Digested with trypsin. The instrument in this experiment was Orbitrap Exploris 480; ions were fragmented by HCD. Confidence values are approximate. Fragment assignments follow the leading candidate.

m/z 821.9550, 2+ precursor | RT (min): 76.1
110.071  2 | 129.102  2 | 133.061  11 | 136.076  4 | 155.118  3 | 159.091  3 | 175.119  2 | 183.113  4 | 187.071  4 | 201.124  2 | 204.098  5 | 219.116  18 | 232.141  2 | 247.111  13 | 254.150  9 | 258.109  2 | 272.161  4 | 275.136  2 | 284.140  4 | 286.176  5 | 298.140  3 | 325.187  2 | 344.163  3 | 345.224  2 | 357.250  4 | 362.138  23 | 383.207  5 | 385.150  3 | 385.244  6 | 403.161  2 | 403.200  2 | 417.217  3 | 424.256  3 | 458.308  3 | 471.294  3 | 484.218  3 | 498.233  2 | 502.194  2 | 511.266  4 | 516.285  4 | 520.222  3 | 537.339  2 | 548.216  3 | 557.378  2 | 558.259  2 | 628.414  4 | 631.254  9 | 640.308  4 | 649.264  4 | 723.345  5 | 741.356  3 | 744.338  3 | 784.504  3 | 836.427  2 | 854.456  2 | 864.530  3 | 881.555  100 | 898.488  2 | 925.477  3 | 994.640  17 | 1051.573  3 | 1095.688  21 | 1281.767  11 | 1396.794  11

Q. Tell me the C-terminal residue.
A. R, that is, arginine.

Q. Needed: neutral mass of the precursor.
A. Applying (m/z − 1.00728) × 2 yields 1641.895 Da.

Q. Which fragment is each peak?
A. 175.12 [y1] | 232.14 [y2] | 345.22 [y3] | 458.31 [y4] | 557.38 [y5] | 628.41 [y6] | 784.50 [y8] | 881.56 [y9] | 994.64 [y10] | 1095.69 [y11] | 1281.77 [y12] | 1396.79 [y13] | 247.11 [b2] | 362.14 [b3] | 548.22 [b4] | 649.26 [b5] | 864.53 [y9-NH3] | 183.11 [b2-CH4SO] | 298.14 [b3-CH4SO] | 484.22 [b4-CH4SO] | 631.25 [b5-H2O] | 744.34 [b6-H2O] | 219.12 [a2] | 520.22 [a4] | 254.15 [internal PGV] | 325.19 [internal PGVA] | 385.15 [internal DWT-H2O] | 403.16 [internal DWT] | 424.26 [internal PGVAV] | 537.34 [internal PGVAVI] | 159.09 [imm W]

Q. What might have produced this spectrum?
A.
* M[+15.9949]VDWTIPGVAVILGR, 99%

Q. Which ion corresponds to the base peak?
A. The ion observed at m/z 881.555 is y9. It represents the last 9 residues (PGVAVILGR), charge 1+.

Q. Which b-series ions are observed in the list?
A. b2, b3, b4 and b5.

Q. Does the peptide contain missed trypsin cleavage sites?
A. No, none.